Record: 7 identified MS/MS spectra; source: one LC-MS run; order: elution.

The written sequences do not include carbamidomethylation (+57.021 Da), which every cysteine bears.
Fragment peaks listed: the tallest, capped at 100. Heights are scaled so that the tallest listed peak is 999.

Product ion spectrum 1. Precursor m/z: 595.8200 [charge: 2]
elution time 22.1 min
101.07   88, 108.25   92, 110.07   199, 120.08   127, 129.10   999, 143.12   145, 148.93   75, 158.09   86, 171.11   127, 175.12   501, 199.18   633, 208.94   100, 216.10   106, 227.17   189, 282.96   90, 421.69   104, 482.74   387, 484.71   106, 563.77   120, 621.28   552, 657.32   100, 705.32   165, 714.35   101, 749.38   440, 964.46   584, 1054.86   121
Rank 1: LLSQKTESER (prob. 90%)
Source protein: Envoplakin (EVPL, Q92817)
Protein positions: 1619-1628
Fragment matches: 101.07 Q immonium, 158.09 y1-NH3+, 175.12 y1+, 199.18 a2+, 216.10 internal SQ, 227.17 b2+, 482.74 y8++, 621.28 y5+, 749.38 y6+, 964.46 y8+

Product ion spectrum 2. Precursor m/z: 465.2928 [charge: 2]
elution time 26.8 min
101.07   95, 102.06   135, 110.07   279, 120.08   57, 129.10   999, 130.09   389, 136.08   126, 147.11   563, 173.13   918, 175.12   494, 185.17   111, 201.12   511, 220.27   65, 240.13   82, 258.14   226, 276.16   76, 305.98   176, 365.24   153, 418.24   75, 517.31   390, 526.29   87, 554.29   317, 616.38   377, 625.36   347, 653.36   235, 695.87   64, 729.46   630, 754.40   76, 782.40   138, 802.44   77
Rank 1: TVLVVKDR (prob. 99%)
Source protein: Transport and Golgi organization protein 1 homolog (MIA3, Q5JRA6)
Protein positions: 1200-1207
Fragment matches: 173.13 a2+, 175.12 y1+, 201.12 b2+, 365.24 y6++, 418.24 y3+, 517.31 y4+, 616.38 y5+, 729.46 y6+

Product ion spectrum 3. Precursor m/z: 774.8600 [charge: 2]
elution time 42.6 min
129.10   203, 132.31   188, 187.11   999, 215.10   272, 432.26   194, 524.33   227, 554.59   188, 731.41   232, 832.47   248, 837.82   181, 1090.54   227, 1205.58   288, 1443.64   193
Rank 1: DVEDEETWIREK (prob. 99%)
Source protein: Spectrin alpha chain, non-erythrocytic 1 (SPTAN1, Q13813)
Protein positions: 792-803
Fragment matches: 129.10 y1-H2O+, 187.11 a2+, 215.10 b2+, 432.26 y3+, 731.41 y5+, 832.47 y6+, 1090.54 y8+, 1205.58 y9+

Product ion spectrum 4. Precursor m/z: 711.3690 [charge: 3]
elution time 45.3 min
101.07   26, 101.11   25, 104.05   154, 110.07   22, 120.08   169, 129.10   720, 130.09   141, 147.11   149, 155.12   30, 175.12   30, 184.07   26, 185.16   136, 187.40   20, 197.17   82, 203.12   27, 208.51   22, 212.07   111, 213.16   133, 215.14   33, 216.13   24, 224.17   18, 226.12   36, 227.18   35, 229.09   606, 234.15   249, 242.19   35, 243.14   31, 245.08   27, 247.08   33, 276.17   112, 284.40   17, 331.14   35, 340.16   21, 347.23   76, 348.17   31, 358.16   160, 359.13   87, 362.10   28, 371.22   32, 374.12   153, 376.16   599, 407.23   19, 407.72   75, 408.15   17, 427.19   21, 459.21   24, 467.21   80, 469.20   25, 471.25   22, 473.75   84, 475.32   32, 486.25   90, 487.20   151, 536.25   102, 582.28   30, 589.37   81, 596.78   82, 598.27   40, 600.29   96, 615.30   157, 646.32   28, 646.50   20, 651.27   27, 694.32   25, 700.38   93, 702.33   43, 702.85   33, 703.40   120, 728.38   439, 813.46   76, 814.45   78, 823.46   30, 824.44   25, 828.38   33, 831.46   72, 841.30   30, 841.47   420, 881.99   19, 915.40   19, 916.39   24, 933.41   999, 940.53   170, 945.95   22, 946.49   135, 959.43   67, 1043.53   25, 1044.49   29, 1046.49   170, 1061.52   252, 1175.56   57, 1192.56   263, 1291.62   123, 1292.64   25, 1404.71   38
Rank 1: KLEDEILVMDDQNNKLSK (prob. 99%)
Source protein: Myosin-11 (MYH11, P35749)
Protein positions: 982-999
Fragment matches: 101.07 Q immonium, 101.11 a1+, 104.05 M immonium, 129.10 y1-H2O+, 130.09 y1-NH3+, 147.11 y1+, 185.16 internal LV-CO, 213.16 internal LV, 215.14 internal LE-CO, 216.13 y2-H2O+, 224.17 b2-H2O+, 227.18 internal IL, 229.09 internal NN, 234.15 y2+, 242.19 b2+, 243.14 internal LE, 245.08 internal ED, 247.08 internal MD, 347.23 y3+, 358.16 internal LED, 362.10 internal MDD, 371.22 b3+, 374.12 internal EDE, 407.23 y7-H2O++, 407.72 y7-NH3++, 473.75 y8++, 475.32 y4+, 486.25 b4+, 487.20 internal LEDE, 589.37 y5+, 596.78 y10++, 598.27 b5-NH3+, 615.30 b5+, 646.32 y11++, 700.38 a6+, 702.85 y12++, 703.40 y6+, 728.38 b6+, 813.46 y7-H2O+, 814.45 y7-NH3+, 823.46 b7-H2O+, 824.44 b7-NH3+, 831.46 y7+, 841.47 b7+, 940.53 b8+, 945.95 y16++, 946.49 y8+, 1043.53 y9-H2O+, 1044.49 y9-NH3+, 1061.52 y9+, 1192.56 y10+, 1291.62 y11+, 1404.71 y12+

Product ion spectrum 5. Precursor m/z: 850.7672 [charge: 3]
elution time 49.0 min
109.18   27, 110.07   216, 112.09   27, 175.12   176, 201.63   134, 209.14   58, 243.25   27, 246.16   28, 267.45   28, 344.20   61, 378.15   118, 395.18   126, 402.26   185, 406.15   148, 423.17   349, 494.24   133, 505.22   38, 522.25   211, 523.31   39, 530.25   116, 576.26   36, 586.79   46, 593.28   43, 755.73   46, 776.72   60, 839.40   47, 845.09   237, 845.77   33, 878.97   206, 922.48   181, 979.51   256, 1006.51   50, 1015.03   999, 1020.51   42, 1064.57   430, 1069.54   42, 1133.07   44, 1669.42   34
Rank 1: NGNHVANSPVSIMVVQSEIGDARR (prob. 90%)
Source protein: Filamin-B (FLNB, O75369)
Protein positions: 1981-2004
Fragment matches: 110.07 H immonium, 112.09 R-NH3 immonium, 175.12 y1+, 201.63 y3++, 344.20 y6++, 395.18 a4+, 402.26 y3+, 406.15 b4-NH3+, 423.17 b4+, 494.24 a5+, 505.22 b5-NH3+, 522.25 b5+, 530.25 b11-H2O++, 576.26 b6-NH3+, 586.79 b12-H2O++, 593.28 b6+, 755.73 y21+++, 845.09 prec-NH3+++, 878.97 y16++, 922.48 y17++, 979.51 y18++, 1006.51 y19-NH3++, 1015.03 y19++, 1064.57 y20++

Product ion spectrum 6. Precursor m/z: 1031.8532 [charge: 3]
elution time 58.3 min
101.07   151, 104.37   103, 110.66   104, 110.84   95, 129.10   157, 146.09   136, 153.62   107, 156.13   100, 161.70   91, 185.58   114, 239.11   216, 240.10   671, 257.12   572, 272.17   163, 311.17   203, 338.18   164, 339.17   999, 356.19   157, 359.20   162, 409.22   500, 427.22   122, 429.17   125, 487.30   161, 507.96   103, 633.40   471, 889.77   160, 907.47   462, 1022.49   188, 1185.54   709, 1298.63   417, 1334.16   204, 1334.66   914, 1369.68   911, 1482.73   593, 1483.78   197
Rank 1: QQVAPTDDETGKELVLALYDYQEKSPR (prob. 90%)
Source protein: Spectrin alpha chain, non-erythrocytic 1 (SPTAN1, Q13813)
Protein positions: 958-984
Fragment matches: 101.07 a1+, 239.11 b2-H2O+, 240.10 b2-NH3+, 257.12 b2+, 272.17 y2+, 338.18 b3-H2O+, 339.17 b3-NH3+, 356.19 b3+, 359.20 y3+, 409.22 b4-H2O+, 487.30 y4+, 907.47 y7+, 1022.49 y8+, 1185.54 y9+, 1298.63 y10+, 1334.16 y23++, 1369.68 y11+, 1482.73 y12+

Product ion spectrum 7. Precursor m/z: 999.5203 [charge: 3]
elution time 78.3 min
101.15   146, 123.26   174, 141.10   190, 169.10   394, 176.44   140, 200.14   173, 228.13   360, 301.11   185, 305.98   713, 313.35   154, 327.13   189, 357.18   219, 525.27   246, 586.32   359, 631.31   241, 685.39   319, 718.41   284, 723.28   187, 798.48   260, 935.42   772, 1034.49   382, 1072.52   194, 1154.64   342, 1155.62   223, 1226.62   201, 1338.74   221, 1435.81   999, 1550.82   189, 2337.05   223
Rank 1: VGDDKCFLVNLNADPALNELLVYYLK (prob. 90%)
Source protein: Kinesin-like protein KIF13B (KIF13B, Q9NQT8)
Protein positions: 443-468
Fragment matches: 141.10 internal PA-CO, 169.10 internal PA, 200.14 internal NL-CO, 228.13 internal NL, 301.11 internal NAD, 327.13 internal YY, 357.18 internal LNE, 586.32 y4+, 631.31 b11++, 685.39 y5+, 718.41 y12++, 798.48 y6+, 935.42 b8+, 1034.49 b9+, 1154.64 y9+, 1338.74 y11+, 1435.81 y12+, 1550.82 y13+

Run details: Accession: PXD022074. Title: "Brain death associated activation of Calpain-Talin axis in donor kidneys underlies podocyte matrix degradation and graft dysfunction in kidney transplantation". The material is from Homo sapiens. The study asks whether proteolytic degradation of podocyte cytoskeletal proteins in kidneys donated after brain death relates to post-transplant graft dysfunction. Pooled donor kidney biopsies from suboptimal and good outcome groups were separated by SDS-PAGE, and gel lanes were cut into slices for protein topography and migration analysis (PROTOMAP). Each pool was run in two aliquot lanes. Sample conditions: run type: fraction series; material: kidney cortex biopsy, pooled; fraction: gel slice 04. Digestion enzyme: trypsin. The instrument used was Q Exactive HF.